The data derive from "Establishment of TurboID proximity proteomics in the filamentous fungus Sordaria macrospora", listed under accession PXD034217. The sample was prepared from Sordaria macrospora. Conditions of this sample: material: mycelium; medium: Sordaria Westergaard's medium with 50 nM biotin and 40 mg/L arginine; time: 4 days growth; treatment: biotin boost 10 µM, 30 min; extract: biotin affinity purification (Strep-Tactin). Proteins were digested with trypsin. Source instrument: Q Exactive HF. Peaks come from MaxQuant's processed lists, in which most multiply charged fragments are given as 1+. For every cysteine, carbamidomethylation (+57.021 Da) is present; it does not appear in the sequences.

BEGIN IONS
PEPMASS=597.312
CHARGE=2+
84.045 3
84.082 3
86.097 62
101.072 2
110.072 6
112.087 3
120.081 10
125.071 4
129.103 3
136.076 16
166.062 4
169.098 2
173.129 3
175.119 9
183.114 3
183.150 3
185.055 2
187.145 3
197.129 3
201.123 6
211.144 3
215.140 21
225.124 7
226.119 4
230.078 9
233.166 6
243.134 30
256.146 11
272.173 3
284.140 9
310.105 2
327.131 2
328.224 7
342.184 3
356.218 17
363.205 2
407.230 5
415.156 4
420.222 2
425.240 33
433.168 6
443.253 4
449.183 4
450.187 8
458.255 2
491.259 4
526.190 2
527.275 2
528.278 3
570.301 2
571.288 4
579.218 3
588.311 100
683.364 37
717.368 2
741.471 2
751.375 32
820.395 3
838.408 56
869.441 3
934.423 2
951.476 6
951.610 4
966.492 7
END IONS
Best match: (fo)-TILSYPASTGR
Probability correct: 85%
Runners-up: none close
PTMs: formylation on the N-terminus
Cleavages seen: 7 of 10
Observed mass: 1192.609 Da
Order taken from the database: T1-I2, S8-G10
Peak labels: 86.097 -> Imm-L/I, 112.087 -> Imm-R-NH3, 136.076 -> Imm-Y, 169.098 -> internal-PA, 173.129 -> internal-LS-CO, 175.119 -> y1, 183.114 -> internal-LS-H2O, 201.123 -> internal-LS, 215.140 -> a2, 225.124 -> b2-H2O, 243.134 -> b2, 328.224 -> a3, 356.218 -> b3, 420.222 -> y4, 425.240 -> b4-H2O, 443.253 -> b4, 491.259 -> y5, 570.301 -> y6-H2O, 571.288 -> y6-NH3, 588.311 -> y6, 751.375 -> y7, 820.395 -> y8-H2O, 838.408 -> y8